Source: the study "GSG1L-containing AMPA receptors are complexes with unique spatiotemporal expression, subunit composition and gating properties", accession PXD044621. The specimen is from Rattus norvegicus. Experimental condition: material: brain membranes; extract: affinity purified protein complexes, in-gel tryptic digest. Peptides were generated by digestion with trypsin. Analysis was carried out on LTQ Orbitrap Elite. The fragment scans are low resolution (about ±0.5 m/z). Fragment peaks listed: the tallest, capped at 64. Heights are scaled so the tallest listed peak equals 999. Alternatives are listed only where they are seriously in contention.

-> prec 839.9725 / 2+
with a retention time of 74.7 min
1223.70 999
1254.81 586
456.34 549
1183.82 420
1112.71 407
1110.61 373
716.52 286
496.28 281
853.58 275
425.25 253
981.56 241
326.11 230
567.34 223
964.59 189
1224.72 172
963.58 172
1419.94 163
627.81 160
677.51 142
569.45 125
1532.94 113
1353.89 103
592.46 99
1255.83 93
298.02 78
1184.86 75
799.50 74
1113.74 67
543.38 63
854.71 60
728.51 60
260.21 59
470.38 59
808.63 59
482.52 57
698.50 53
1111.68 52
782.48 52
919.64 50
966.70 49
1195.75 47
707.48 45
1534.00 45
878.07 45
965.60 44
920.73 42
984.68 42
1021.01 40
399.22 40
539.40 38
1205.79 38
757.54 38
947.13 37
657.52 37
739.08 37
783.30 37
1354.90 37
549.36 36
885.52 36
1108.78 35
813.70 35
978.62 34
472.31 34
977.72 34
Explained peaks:
mz,ion
260.21,y2
456.34,y4
569.45,y5
716.52,y6
853.58,y7
981.56,y8
1112.71,y9
1183.82,y10
592.46,y10 2+
1254.81,y11
627.81,y11 2+
1353.89,y12
677.51,y12 2+
782.48,y14 2+
326.11,b3
425.25,b4
496.28,b5
567.34,b6
963.58,b9
1110.61,b10
1223.70,b11
1419.94,b13
1532.94,b14
964.59,y8-NH3
549.36,b6-H2O
1205.79,b11-H2O
539.40,a6
1195.75,a11
854.71,y7 isotope
965.60,y8-NH3 isotope
1111.68,b10 isotope
1113.74,y9 isotope
1184.86,y10 isotope
1224.72,b11 isotope
1255.83,y11 isotope
1354.90,y12 isotope
1534.00,b14 isotope
Candidate: [Formyl]-SPLVAAMQHFLPVLK
Estimated probability: 0.85
Other possibilities: anything else (0.15)
Molecular formula: C79H127N19O19S
Precursor error: +1.7 ppm
Matched intensity: 85%
Cleavages seen: 12 of 14
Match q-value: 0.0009